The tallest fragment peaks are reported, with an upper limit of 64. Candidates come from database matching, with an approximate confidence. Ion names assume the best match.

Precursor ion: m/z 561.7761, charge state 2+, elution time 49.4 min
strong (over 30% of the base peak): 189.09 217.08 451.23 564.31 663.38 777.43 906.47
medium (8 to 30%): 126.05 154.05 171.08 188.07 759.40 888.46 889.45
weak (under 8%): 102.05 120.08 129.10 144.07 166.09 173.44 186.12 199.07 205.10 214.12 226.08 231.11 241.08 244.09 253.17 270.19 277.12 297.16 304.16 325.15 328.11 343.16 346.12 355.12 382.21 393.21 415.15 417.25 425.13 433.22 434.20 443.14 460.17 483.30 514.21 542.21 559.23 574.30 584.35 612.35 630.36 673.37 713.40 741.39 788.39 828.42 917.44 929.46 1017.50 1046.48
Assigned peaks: y1 +F = 166.09, y3 +RE = 451.23, y4 +I = 564.31, y5 +V = 663.38, y6 +N = 777.43, y7 +E = 906.47, b2 +SE = 217.08, b3 +E = 346.12, b4 +N = 460.17, b5 +V = 559.23, b7 +IR = 828.42, y2-H2O = 277.12, y3-H2O = 433.22, y3-NH3 = 434.20, y7-H2O = 888.46, y7-NH3 = 889.45, y8-H2O = 1017.50, b2-H2O = 199.07, b3-H2O = 328.11, b4-NH3 = 443.14, b5-NH3 = 542.21, a2 = 189.09, int(NV-CO) = 186.12, int(NV) = 214.12, int(EN-H2O) = 226.08, int(EN) = 244.09, int(IR) = 270.19, int(ENV-H2O) = 325.15, int(ENV) = 343.16, int(NVIR) = 483.30, imm. E = 102.05, imm. F = 120.08
Top candidate: SEENVIREF [0.99]
Calculated monoisotopic mass: 1121.5353 Da | Precursor mass error: +2.1 ppm | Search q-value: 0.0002 | Residues the ladder does not order: S1-E2

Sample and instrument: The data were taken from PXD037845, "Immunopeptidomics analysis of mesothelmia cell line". organism=Homo sapiens. Enzyme: none (no digestion step). What were the spectra measured on? Orbitrap Fusion.